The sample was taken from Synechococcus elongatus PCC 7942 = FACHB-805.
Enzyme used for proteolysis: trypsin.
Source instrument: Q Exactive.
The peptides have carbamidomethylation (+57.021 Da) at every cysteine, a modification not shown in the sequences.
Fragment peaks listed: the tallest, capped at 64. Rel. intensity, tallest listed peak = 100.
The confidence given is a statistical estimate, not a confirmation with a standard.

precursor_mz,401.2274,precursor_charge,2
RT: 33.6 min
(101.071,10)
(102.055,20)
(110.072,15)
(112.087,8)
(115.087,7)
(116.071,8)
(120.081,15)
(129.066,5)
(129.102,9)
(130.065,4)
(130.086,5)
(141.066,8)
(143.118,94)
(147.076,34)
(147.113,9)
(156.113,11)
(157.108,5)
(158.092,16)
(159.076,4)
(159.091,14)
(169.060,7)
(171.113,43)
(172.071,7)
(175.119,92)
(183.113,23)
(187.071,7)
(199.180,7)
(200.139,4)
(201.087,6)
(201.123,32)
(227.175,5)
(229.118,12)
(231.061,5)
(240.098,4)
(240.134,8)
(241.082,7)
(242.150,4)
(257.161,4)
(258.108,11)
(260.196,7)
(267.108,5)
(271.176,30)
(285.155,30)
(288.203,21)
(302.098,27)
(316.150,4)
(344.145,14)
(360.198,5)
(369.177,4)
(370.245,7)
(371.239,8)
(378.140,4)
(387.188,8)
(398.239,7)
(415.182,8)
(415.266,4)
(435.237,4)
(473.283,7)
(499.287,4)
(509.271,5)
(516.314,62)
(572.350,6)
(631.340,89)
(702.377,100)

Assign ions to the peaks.
112.087 = immonium R-NH3, 143.118 = a2, 157.108 = y1-H2O, 158.092 = y1-NH3, 159.076 = internal AD-CO, 171.113 = b2, 175.119 = y1, 187.071 = internal AD, 199.180 = internal IL-CO, 201.123 = internal DI-CO, 227.175 = internal IL, 229.118 = internal DI, 231.061 = internal DD, 271.176 = y2-NH3, 288.203 = y2, 302.098 = internal ADD, 344.145 = internal DDI, 415.182 = internal ADDI, 499.287 = y4-NH3, 516.314 = y4, 631.340 = y5, 702.377 = y6

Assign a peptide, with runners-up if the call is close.
VADDILR
Certainty: high

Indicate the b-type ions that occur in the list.
b2.